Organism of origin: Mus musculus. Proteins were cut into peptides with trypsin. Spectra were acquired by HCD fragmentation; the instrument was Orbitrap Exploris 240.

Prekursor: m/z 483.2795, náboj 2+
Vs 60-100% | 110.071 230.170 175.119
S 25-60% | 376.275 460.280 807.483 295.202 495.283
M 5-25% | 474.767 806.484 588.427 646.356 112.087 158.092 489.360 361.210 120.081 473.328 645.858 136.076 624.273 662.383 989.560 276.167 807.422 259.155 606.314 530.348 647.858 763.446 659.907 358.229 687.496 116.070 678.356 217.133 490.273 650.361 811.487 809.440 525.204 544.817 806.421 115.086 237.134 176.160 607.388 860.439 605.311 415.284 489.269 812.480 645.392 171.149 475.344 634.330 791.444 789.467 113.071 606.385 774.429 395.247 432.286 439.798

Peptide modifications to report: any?
Negative.

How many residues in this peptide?
Length: 8 residues.

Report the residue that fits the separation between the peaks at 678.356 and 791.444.
The gap comes to 113.088. The residue that fits is leucine or isoleucine (L/I), residue mass 113.084.

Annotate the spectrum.
112.09: R-NH3 immonium | 120.08: F immonium | 158.09: y_1-NH3 | 175.12: y_1 | 474.77: p-NH3(2+) | 490.27: b_4 | 650.36: a_6 | 662.38: y_6 | 678.36: b_6 | 763.45: a_7 | 791.44: b_7 | 809.44: y_7

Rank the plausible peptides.
RFSVSTLR - 0.99

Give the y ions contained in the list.
y1, y6 and y7.

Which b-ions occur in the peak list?
b4, b6 and b7.

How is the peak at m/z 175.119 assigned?
Ion: y_1. m/z: 175.119. Corresponds to the last residue (R), charge 1+.

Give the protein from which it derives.
Cytochrome P450 2D11 (Cyp2d11, P24457), residues 136 to 143; number of other genes with the same peptide: 3.